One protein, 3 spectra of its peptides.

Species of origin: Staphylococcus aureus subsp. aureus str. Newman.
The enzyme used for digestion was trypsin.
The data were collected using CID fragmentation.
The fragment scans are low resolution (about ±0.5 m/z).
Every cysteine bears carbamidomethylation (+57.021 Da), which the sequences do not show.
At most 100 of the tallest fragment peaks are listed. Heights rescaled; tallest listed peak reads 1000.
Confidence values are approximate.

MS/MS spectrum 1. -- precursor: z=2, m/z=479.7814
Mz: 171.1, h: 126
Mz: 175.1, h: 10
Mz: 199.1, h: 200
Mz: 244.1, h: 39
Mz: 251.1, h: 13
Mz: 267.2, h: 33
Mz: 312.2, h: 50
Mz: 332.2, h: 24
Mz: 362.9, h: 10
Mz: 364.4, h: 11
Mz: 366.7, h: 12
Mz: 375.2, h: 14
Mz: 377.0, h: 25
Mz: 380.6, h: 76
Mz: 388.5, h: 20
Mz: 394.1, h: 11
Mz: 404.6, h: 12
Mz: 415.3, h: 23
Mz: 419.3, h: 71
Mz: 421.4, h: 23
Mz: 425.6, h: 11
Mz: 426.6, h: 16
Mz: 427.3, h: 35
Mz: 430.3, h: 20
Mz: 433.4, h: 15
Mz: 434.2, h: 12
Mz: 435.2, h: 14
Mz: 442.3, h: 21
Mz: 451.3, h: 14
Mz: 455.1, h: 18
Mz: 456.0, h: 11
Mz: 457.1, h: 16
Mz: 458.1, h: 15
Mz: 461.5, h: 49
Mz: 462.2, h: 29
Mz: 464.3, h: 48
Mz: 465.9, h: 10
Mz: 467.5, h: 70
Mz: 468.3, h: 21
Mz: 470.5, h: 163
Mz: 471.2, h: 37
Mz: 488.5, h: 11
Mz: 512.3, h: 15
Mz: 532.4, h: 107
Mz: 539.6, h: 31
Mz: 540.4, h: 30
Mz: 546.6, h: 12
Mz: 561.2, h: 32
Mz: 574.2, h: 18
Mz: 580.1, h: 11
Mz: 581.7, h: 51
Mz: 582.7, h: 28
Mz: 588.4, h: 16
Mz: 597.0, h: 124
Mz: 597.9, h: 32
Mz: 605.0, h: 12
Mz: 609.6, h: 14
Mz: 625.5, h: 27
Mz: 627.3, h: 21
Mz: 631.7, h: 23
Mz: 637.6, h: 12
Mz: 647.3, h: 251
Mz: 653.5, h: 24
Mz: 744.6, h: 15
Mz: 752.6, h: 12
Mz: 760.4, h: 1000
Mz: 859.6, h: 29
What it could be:
1. VVIDLSNAK - high, 99%
Matched peaks:
- y(7), 760.4
- y(6), 647.3
- b(2), 199.1
- prec-H2O^2, 470.5
- a(2), 171.1
- y(5), 532.4
- y(4), 419.3
- b(3), 312.2
- b(4), 427.3
- y(8), 859.6
- y(3), 332.2
- b(6), 627.3

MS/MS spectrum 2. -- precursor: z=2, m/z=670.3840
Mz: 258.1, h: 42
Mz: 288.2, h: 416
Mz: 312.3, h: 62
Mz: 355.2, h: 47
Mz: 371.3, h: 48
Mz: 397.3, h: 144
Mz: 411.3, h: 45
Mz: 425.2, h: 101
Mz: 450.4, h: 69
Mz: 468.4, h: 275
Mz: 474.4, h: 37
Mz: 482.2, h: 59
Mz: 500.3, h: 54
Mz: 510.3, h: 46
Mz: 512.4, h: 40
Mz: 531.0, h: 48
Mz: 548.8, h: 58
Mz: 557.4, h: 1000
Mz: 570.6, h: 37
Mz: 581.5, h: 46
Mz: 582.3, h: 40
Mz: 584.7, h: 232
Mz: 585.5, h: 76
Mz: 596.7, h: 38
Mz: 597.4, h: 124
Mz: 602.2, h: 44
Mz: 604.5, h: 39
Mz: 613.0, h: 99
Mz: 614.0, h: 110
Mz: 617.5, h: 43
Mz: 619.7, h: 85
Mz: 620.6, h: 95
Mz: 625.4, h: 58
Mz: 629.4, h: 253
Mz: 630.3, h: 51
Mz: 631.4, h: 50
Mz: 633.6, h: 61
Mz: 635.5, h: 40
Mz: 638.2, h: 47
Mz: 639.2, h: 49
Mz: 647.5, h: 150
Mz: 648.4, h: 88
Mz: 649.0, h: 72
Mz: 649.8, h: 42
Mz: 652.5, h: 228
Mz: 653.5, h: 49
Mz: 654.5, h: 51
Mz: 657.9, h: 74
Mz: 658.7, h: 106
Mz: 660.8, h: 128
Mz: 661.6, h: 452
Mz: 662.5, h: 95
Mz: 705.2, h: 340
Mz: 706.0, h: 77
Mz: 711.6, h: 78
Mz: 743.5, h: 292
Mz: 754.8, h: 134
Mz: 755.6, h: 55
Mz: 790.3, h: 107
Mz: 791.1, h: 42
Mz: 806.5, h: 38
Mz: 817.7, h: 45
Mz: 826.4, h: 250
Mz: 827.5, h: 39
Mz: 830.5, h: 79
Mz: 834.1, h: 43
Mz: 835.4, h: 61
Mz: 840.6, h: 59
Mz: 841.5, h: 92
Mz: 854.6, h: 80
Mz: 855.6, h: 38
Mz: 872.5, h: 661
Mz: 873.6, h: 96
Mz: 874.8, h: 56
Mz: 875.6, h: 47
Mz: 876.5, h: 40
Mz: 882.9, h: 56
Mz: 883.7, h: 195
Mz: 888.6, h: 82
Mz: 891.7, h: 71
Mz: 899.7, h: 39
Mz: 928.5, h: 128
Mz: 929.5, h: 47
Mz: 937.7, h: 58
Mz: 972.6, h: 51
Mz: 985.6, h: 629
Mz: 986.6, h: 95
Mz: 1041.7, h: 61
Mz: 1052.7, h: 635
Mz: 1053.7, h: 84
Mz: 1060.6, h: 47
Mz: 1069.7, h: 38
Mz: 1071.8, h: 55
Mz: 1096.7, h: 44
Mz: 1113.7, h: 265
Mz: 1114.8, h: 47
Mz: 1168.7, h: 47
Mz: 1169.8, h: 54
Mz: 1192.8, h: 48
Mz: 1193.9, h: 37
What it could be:
1. IIKIENPEDLR - high, 99%
Matched peaks:
- y(9)^2, 557.4
- y(7), 872.5
- b(9), 1052.7
- y(8), 985.6
- prec-H2O^2, 661.6
- y(2), 288.2
- y(6), 743.5
- b(4), 468.4
- y(9), 1113.7
- y(5), 629.4
- b(5), 597.4
- y(10)^2, 614.0
- y(7) M+1, 873.6
- y(8) M+1, 986.6
- b(9) M+1, 1053.7
- b(6), 711.6
- b(4)-H2O, 450.4
- b(8), 937.7
- y(5) M+1, 630.3
- y(9) M+1, 1114.8

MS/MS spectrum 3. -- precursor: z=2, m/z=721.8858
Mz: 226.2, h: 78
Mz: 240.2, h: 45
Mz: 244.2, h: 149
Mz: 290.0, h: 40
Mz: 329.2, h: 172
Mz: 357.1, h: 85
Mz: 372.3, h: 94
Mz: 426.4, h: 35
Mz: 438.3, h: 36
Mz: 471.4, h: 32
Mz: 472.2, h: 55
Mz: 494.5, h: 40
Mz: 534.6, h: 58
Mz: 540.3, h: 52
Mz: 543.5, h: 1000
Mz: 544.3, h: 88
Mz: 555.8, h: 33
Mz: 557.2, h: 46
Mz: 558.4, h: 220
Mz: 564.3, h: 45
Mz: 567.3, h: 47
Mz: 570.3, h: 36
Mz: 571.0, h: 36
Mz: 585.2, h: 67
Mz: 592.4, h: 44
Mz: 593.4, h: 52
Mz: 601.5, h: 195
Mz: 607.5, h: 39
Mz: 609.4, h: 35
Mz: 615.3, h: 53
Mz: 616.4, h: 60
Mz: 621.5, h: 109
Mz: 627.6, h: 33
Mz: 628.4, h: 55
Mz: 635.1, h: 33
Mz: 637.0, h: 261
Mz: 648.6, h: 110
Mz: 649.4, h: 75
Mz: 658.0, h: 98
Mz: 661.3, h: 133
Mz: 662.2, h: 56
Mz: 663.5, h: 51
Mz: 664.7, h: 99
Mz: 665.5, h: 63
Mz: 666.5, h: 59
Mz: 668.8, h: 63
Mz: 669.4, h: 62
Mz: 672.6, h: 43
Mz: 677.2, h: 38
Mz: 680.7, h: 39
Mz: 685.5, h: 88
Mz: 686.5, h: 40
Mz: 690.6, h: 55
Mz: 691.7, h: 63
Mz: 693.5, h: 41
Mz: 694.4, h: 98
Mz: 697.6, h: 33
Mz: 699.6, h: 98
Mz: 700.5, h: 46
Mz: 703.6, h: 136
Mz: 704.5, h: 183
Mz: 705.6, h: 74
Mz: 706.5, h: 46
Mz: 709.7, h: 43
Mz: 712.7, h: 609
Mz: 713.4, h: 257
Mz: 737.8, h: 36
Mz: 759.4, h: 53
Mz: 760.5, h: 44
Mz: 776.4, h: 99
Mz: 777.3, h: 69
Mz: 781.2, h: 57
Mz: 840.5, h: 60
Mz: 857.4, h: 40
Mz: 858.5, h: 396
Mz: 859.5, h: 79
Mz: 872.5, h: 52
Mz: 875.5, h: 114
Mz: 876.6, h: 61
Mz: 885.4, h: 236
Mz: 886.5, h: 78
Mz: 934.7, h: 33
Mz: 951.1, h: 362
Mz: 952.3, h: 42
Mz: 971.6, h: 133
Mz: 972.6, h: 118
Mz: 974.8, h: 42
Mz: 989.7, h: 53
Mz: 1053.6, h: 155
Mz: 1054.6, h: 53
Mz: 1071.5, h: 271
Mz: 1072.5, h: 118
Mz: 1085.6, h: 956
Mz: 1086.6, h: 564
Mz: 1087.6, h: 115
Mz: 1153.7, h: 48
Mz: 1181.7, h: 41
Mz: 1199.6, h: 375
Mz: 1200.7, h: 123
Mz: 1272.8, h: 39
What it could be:
1. GLADDIHYSVKPK - high, 99%
Matched peaks:
- prec-H2O^2, 712.7
- y(9), 1086.6
- y(7), 858.5
- b(11), 1199.6
- b(10), 1071.5
- y(11)^2, 637.0
- b(8), 885.4
- y(5), 558.4
- y(10)^2, 601.5
- y(6)-NH3 or b(7)-H2O, 704.5
- a(4), 329.2
- b(10)-H2O, 1053.6
- y(2), 244.2
- y(8), 971.6
- b(11) M+1, 1200.7
- b(10) M+1, 1072.5
- y(9) M+1, 1087.6
- a(7), 694.4
- y(3), 372.3
- b(4), 357.1
- y(7) M+1, 859.5
- y(2)-H2O, 226.2
- b(8) M+1, 886.5
- y(7)-H2O, 840.5
- b(5), 472.2
- b(10)-H2O M+1, 1054.6
- y(5)-H2O, 540.3
- b(6)-H2O, 567.3
- a(8), 857.4
- y(11), 1272.8
- y(4), 471.4

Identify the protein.
Uncharacterized protein (NWMN_2063, A0A0H3KE83).

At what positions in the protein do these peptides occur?
IIKIENPEDLR (78-88), VVIDLSNAK (89-97), GLADDIHYSVKPK (109-121).

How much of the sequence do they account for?
11% of the sequence (33 out of 310 residues).